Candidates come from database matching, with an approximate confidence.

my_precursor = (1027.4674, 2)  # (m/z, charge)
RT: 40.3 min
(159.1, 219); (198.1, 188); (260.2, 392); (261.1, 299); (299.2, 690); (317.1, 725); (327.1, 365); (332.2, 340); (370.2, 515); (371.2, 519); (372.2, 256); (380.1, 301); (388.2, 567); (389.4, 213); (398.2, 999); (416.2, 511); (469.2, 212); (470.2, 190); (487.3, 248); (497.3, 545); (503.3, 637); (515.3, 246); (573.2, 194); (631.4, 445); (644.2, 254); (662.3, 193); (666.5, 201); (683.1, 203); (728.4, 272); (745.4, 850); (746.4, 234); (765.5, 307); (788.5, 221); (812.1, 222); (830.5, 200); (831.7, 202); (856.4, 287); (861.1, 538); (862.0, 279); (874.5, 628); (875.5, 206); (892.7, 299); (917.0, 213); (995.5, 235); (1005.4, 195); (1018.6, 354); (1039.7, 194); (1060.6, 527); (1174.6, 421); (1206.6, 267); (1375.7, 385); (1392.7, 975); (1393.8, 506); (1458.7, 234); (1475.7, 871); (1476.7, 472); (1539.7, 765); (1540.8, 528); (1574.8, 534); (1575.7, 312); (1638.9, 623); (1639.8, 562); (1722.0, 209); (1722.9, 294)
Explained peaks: 260.2 is y(2)+; 388.2 is y(3)+; 503.3 is y(4)+; 631.4 is y(5)+; 745.4 is y(6)+; 874.5 is y(7)+; 1060.6 is y(8)+; 1174.6 is y(9)+; 1392.7 is y(10)+; 1539.7 is y(11)+; 1638.9 is y(12)+; 317.1 is b(4)+; 416.2 is b(5)+; 515.3 is b(6)+; 662.3 is b(7)+; 728.4 is y(6)-NH3+; 856.4 is y(7)-H2O+; 198.1 is b(3)-H2O+; 299.2 is b(4)-H2O+; 398.2 is b(5)-H2O+; 497.3 is b(6)-H2O+; 644.2 is b(7)-H2O+; 487.3 is a(6)+; 1018.6 is p-H2O++; 389.4 is y(3)+ isotope; 746.4 is y(6)+ isotope; 875.5 is y(7)+ isotope; 1393.8 is y(10)+ isotope; 1540.8 is y(11)+ isotope; 1639.8 is y(12)+ isotope
Likeliest peptide: ASGTVVM[+15.9949]W[+31.9898]NWENQDQLK
Probability correct: 75%
Close rivals: ASGTVVM[+15.9949]WNW[+31.9898]ENQDQLK, 10%
Organism: Ruminiclostridium cellulolyticum

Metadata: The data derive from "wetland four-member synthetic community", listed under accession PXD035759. A four-species synthetic wetland community (cellulolytic fermenter, sulfate reducer, hydrogenotrophic and acetoclastic methanogens) was grown on cellulose for 7 days, with or without daily sulfate addition, to study cross-feeding and the response to sulfate intrusion. Conditions of this sample: organism: Ruminiclostridium cellulolyticum + Desulfovibrio vulgaris + Methanospirillum hungatei + Methanosaeta concilii; strain: H10 + Hildenborough + JF-1 + GP6; material: cells (quad-culture cell pellet); medium: modified VM medium with 10 g/L cellulose. Protease used: trypsin. Precursors were fragmented using HCD; instrument: LTQ Orbitrap Elite. Low-resolution MS/MS; allow 0.5 m/z on fragment masses.